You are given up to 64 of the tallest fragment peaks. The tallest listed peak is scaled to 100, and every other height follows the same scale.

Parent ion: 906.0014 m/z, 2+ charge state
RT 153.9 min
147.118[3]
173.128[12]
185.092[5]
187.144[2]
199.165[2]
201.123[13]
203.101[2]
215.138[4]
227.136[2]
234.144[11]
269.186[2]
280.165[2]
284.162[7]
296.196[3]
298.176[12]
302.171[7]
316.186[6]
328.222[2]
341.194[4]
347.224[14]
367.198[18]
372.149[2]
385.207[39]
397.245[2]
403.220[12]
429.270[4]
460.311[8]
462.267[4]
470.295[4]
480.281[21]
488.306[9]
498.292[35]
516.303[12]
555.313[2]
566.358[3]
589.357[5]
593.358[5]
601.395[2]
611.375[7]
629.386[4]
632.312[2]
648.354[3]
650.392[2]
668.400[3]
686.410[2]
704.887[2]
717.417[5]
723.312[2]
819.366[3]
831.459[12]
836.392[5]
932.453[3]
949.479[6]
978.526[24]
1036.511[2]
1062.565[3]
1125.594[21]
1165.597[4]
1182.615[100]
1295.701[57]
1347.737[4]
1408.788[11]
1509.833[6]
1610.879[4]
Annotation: a2 173.128, internal TT-18 185.092, internal IT-28 187.144, b2 201.123, internal TT 203.101, internal IT 215.138, y2 234.144, b3-18 284.162, internal ITT-18 298.176, b3 302.171, internal ITT 316.186, internal TLL 328.222, y3 347.224, internal NQE 372.149, b4-18 385.207, b4 403.220, internal ITTL 429.270, y4 460.311, a5 488.306, b5-18 498.292, b5 516.303, y5 589.357, a6 601.395, b6-18 611.375, b6 629.386, y11(2+) 648.354, b7-18 668.400, b7 686.410, y12(2+) 704.887, y6 717.417, y7 831.459, y8 978.526, y9 1125.594, y10-17 1165.597, y10 1182.615, y11 1295.701, y12 1408.788, y13 1509.833, y14 1610.879
Candidates, best first:
1. SITTLLGFFNQEILSK, 99%
Formula: C84H135N19O25
Calculated monoisotopic mass: 1809.9877 Da
Precursor mass error: +0.3 ppm
Bond coverage: 13 of 15
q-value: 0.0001
Protein: Small ribosomal subunit protein eS1 (POCTA_138.1.T1610049, A0A8S1YPM4)
Residues: 179-194
Neutral mass: 1809.988 Da
Order not fixed by the main ion series: S1-I2, S15-K16

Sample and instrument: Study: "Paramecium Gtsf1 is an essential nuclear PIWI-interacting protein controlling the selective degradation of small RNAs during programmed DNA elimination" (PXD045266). Sample origin: Paramecium triaurelia. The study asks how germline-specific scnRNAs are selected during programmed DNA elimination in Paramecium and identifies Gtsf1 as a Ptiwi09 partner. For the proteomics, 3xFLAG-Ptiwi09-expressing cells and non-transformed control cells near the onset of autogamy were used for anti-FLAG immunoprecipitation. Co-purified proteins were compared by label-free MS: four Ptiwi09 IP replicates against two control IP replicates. Enzyme used for proteolysis: trypsin. The instrument in this experiment was LTQ Orbitrap Elite.